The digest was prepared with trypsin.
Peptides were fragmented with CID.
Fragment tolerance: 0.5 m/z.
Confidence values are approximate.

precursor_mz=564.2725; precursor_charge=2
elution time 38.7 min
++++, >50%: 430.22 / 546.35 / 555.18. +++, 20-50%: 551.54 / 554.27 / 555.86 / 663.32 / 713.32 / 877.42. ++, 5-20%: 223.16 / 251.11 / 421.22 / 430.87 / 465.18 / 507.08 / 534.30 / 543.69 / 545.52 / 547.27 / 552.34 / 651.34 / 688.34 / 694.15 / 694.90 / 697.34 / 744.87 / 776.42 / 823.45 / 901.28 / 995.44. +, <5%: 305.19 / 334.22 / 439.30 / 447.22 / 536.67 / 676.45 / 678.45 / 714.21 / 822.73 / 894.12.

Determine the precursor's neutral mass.
Mass (neutral) 1126.530 Da, computed as (m/z − 1.00728) × 2.

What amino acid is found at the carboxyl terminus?
Lysine, written K.

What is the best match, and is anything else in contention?
YSTIENWSK (0.99)

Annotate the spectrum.
mz,ion
223.16,a2
251.11,b2
334.22,b3-H2O
430.22,y7-H2O²⁺
439.30,y7²⁺
447.22,b4-H2O
465.18,b4
534.30,y4
555.18,p-H2O²⁺
663.32,y5
776.42,y6
877.42,y7

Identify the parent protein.
Fe-S cluster assembly protein SufB (SAMN02745229_02505, A0A1M5ZP73, Butyrivibrio fibrisolvens), residues 265 to 273 (shared; other genes: 3).